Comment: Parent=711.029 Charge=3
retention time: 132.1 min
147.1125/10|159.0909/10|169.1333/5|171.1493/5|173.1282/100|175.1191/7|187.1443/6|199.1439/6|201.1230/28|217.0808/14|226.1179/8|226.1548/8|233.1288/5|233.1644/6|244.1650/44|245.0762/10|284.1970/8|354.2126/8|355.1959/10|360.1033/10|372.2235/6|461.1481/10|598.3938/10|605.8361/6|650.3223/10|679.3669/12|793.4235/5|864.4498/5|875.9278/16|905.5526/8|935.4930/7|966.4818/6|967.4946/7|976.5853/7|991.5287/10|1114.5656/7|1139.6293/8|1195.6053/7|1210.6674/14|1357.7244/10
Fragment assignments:
- y1, 147.1125
- y2, 244.1650
- y3, 372.2235
- y5, 598.3938
- y8, 905.5526
- y9, 976.5853
- y10, 1139.6293
- y11, 1210.6674
- y11²⁺, 605.8361
- y12, 1357.7244
- y12²⁺, 679.3669
- y14²⁺, 793.4235
- b2, 201.1230
- y2-H2O, 226.1548
- y3-H2O, 354.2126
- y3-NH3, 355.1959
- a2, 173.1282
- TD internal, 217.0808
- QP internal, 226.1179
- DE internal, 245.0762
- DED internal, 360.1033
- TDED internal, 461.1481
Peptide call: SLTDEDLFAM[+31.9898]AGHILIQPK
Chance of being right: 90%
Competing matches: none
PTMs: dioxidation on M10
Elemental formula: C94H151N23O31S
Stretches of unproven order: S1-L2, T3-E5, D6-L7, G12-I14

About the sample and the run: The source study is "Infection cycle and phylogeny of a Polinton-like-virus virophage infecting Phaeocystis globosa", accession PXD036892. The sample: method: Q Exactive HF. Protein digestion was performed with trypsin. Method used for fragmentation: HCD.